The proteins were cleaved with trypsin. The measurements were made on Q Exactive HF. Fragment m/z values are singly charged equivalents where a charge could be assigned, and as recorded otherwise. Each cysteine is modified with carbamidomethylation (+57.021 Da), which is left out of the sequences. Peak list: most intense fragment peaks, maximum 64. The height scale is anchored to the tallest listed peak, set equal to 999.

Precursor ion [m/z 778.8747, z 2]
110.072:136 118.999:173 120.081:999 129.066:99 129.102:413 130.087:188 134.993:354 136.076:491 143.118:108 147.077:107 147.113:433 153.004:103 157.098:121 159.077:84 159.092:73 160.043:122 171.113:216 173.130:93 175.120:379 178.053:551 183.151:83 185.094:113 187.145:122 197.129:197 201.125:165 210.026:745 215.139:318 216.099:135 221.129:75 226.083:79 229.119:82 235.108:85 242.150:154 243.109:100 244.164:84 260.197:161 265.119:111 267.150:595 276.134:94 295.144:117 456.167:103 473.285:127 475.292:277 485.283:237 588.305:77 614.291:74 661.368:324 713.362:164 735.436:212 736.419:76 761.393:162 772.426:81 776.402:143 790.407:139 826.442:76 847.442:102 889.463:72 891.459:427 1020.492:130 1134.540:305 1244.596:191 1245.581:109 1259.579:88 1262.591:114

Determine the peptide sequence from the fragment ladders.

The neutral mass calculated from the precursor m/z 778.8747 and charge 2+ is 1555.735 Da.

y ladder from the C-terminus, baseline water + proton = 19.018:
y1 147.113: +128.095 = K
y2 260.197: +113.084 = L/I
y4 475.292: +215.095 = tentatively N + T, or Q + S, order unknown
y5 661.368: +186.076 = W
y6 790.407: +129.039 = E
y7 891.459: +101.052 = T
y8 1020.492: +129.033 = E
y9 1134.540: +114.048 = N
y10 1262.591: +128.051 = Q
Beyond the last y ion, up to the whole peptide (MH+): 294.15 = a gap consistent with F + F

Result: [294.15 Da]QNETEW[215.095 Da]LK, incomplete where a mass is shown. Leu and Ile weigh the same, so both are written L.

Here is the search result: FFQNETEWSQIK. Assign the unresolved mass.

FF accounts for the 294.15 gap (calc. 294.137).
SQ accounts for the 215.095 gap (calc. 215.091).
The peptide's calculated mass is 1555.731 Da.

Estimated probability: 99%
Peaks accounted for: 147.113 y1 +K; 260.197 y2 +I; 475.292 y4 +SQ; 661.368 y5 +W; 790.407 y6 +E; 891.459 y7 +T; 1020.492 y8 +E; 1134.540 y9 +N; 1262.591 y10 +Q; 295.144 b2 +FF; 129.102 y1-H2O; 130.087 y1-NH3; 1244.596 y10-H2O; 1245.581 y10-NH3; 267.150 a2; 120.081 F immonium; 159.092 W immonium